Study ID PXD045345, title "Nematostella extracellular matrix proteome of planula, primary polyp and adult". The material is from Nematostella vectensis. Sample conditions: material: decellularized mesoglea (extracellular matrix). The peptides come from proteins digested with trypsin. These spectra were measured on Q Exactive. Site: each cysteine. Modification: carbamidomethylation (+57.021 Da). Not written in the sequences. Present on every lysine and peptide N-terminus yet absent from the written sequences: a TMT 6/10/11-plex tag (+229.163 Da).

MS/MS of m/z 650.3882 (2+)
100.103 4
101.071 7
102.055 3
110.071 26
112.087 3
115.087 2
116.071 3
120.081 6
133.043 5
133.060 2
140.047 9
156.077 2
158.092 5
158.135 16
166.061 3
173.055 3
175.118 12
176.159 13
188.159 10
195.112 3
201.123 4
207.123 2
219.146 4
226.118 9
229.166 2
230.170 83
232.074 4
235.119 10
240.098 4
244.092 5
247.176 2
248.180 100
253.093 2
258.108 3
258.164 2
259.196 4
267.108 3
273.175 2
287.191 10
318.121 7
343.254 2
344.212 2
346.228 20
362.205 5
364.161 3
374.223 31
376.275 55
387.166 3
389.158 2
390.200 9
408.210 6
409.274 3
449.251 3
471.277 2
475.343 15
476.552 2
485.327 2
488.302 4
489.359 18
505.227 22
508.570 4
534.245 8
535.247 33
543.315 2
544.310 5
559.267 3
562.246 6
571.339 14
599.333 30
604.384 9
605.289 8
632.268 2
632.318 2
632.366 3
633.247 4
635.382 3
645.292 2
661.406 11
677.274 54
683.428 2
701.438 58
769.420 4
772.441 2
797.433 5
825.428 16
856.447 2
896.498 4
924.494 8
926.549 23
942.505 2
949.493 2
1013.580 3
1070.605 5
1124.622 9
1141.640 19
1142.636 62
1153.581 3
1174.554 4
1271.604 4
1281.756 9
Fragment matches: 101.071 = immonium Q; 102.055 = immonium E; 230.170 = whole tag; 259.196 = a1+; 287.191 = b1+; 346.228 = a2+; 374.223 = b2+; 376.275 = y1+; 471.277 = b3+; 475.343 = y2+; 571.339 = a4+; 599.333 = b4+; 604.384 = y3+; 683.428 = y4-H2O+; 701.438 = y4+; 797.433 = a6+; 825.428 = b6+; 896.498 = a7+; 924.494 = b7+; 926.549 = y6+; 1013.580 = y7+
Hits:
* GSPQPEVK | 0.99
Mass error: +1.4 ppm | Explained intensity: 38% | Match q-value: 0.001 | Source protein: Uncharacterized protein (NEMVEDRAFT_v1g202086, A7RTW2) | Residues: 164-171 | Species: Nematostella vectensis | Order not fixed by the main ion series: none